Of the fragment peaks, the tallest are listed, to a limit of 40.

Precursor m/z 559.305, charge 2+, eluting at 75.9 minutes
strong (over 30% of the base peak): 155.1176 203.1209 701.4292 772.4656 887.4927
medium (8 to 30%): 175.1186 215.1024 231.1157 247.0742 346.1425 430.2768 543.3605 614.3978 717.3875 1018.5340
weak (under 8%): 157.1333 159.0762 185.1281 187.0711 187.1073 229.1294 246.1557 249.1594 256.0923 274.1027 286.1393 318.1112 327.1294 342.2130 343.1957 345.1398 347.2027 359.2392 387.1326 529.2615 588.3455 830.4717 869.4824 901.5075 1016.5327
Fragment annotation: 887.4927: y9 | 203.1209: a2 | 701.4292: y7 | 772.4656: y8 | 614.3978: y6 | 543.3605: y5 | 346.1425: b3 | 1018.5340: y10 | 430.2768: y4 | 175.1186: y1 | 231.1157: b2 | 247.0742: internal MD | 246.1557: y2 | 359.2392: y3 | 318.1112: internal MDA | 229.1294: y2-NH3 | 869.4824: y9-H2O | 185.1281: internal AI | 256.0923: internal DAS-H2O | 345.1398: internal DASA | 343.1957: internal ASAI | 187.0711: internal DA | 159.0762: internal AS | 342.2130: y3-NH3 | 157.1333: internal AI-CO | 274.1027: internal DAS
Top candidate: VMDASAIALAR
Conf.: confident
Runners-up: none
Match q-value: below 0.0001; Protein's organism: Ruegeria pomeroyi; Precursor neutral mass: 1116.595 Da; Order taken from the database: none

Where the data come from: The study covers Alteromonas macleodii and Ruegeria pomeroyi DSS-3. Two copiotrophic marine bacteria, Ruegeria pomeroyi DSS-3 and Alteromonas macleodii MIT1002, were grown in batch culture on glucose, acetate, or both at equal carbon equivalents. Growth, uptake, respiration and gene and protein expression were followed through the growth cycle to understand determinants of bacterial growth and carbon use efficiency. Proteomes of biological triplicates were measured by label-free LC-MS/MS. Recorded for this sample: strain: DSS-3; material: cells; medium: acetate. Proteolysis: trypsin. Note that the instrument was Orbitrap Fusion.